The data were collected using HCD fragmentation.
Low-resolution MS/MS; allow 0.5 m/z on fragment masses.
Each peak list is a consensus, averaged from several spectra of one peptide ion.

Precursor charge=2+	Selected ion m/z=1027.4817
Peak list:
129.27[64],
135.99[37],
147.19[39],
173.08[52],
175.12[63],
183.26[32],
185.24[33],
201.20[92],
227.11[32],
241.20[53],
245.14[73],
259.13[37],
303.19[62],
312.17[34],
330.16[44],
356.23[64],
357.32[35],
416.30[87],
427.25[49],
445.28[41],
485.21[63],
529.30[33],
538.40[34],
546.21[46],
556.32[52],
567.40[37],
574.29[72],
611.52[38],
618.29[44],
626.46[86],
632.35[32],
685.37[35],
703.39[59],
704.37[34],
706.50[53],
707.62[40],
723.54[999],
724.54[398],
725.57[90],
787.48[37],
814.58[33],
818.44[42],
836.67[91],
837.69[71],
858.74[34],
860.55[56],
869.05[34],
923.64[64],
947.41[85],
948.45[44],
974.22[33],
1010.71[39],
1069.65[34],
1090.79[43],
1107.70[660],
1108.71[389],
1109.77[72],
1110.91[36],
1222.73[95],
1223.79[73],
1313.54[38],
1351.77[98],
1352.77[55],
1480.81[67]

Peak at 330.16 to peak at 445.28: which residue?
Gap 115.12: aspartate (D), residue mass 115.03.

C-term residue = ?
Arginine (R).

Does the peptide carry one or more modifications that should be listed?
No modifications to list.

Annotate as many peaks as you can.
a2 = 173.08, y1 = 175.12, b2-18 = 183.26, b2 = 201.20, y2 = 303.19, b3-18 = 312.17, b3 = 330.16, y3 = 416.30, b4-18 = 427.25, b4 = 445.28, y4 = 529.30, a5 = 546.21, b5-18 = 556.32, b5 = 574.29, y5 = 626.46, b6-18 = 685.37, b6 = 703.39, b6 isotope = 704.37, y6-17 = 706.50, y6 = 723.54, y6 isotope = 724.54, y7 = 836.67, y8 = 923.64, b8 = 947.41, b8 isotope = 948.45, y9 = 1010.71, y10 = 1107.70, y10 isotope = 1108.71, y11 = 1222.73, y11 isotope = 1223.79, b12-18 = 1313.54, y12 = 1351.77, y12 isotope = 1352.77, y13 = 1480.81

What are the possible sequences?
AEEDEEEDPSSLPPLLQR
Confidence in the match: confident